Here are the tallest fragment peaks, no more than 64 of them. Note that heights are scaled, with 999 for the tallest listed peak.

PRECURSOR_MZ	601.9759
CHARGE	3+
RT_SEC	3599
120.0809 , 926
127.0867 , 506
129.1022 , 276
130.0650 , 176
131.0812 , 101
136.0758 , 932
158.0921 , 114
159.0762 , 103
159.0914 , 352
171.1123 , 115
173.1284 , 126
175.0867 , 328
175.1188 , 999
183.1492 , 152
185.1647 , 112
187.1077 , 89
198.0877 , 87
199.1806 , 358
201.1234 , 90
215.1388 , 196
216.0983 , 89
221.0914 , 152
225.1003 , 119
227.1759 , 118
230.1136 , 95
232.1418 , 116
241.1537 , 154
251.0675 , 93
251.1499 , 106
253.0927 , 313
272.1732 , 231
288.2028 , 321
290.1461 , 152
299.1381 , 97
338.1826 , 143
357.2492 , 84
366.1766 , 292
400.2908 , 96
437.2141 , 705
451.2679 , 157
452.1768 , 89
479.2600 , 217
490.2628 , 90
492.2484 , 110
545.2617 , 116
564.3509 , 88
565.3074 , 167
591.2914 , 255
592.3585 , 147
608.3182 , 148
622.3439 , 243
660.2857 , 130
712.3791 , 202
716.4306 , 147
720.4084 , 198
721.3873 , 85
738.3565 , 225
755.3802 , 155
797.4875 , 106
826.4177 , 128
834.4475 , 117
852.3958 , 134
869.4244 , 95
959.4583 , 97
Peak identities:
| m/z | ion |
|---|---|
| 175.12 | y1 +R |
| 290.15 | y2 +D |
| 437.21 | y3 +F |
| 608.32 | y4 +K[Carbamyl] |
| 755.38 | y5 +F |
| 869.42 | y6 +N |
| 227.18 | b2 +LL |
| 479.26 | b4 +DH |
| 720.41 | b6 +LQ |
| 834.45 | b7 +N |
| 158.09 | y1-NH3 |
| 591.29 | y4-NH3 |
| 738.36 | y5-NH3 |
| 852.40 | y6-NH3 |
| 199.18 | a2 |
| 451.27 | a4 |
| 366.18 | int. LDH |
| 120.08 | imm. F |
Shortlist:
1. LLDHLQNTNFK[Carbamyl]FDR, good, 90%
PTMs: carbamylation on K11 | Chemical formula: C80H122N24O24 | Theoretical neutral mass: 1802.9064 Da | Error: -0.3 ppm | Backbone bonds with an ion: 10 of 13 | Protein: ATP-dependent RNA helicase (PTSG_09886, F2UNF0) | Residues: 305-318 | Protein's organism: Salpingoeca rosetta | Order not shown by the fragments: D3-H4, L5-Q6

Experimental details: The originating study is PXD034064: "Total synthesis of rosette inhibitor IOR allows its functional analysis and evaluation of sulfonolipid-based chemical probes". The study examines the function and protein binding partners of the bacterial sulfonolipid IOR-1A, an inhibitor of rosette formation in the choanoflagellate Salpingoeca rosetta. Synthetic photoaffinity IOR probes were applied to live cells or lysates of S. rosetta and of the bacteria Algoriphagus machipongonensis and Echinicola pacifica. After UV crosslinking, probe-bound proteins were enriched and identified by chemical proteomics. Photoaffinity probe (7.5 µM) labelling with UV crosslinking, then click chemistry to biotin-TAMRA. Streptavidin enrichment with on-bead trypsin/Lys-C digestion, or in-gel digestion. Nano-LC on a 50 cm C18 column, DDA on Q Exactive Plus/HF. The peptides come from proteins digested with trypsin.